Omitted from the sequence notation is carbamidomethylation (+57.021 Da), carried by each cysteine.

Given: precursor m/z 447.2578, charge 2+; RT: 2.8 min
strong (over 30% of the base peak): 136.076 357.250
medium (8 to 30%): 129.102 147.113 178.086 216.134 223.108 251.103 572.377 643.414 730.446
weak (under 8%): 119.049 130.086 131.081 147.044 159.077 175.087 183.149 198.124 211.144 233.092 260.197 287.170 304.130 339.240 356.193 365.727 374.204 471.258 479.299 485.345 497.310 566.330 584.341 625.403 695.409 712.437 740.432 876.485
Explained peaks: 136.076 (Imm-Y); 357.250 (y3); 730.446 (y7); 223.108 (a2); 643.414 (y6); 129.102 (y1-H2O); 147.113 (y1); 216.134 (int. SK); 572.377 (y5); 251.103 (b2); 233.092 (b2-H2O); 339.240 (y3-H2O); 365.727 (y7^2); 130.086 (y1-NH3); 211.144 (int. PL); 485.345 (y4); 183.149 (int. PL-CO); 260.197 (y2); 304.130 (b3-H2O); 131.081 (int. SA-CO); 198.124 (int. SK-H2O); 159.077 (int. SA); 625.403 (y6-H2O); 712.437 (y7-H2O); 374.204 (b7^2); 287.170 (int. ASK)
Interpretation: YSASKPLK
Certainty: 0.99
Modified residues: none; Chemical formula: C41H68N10O12; Theoretical neutral mass: 892.5018 Da; Precursor mass error: -0.9 ppm; Share of listed intensity explained: 93%; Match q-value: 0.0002; Neutral mass: 892.501 Da

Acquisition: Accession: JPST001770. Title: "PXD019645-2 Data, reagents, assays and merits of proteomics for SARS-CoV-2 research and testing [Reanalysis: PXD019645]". Protease: trypsin. Recorded on Orbitrap Fusion Lumos.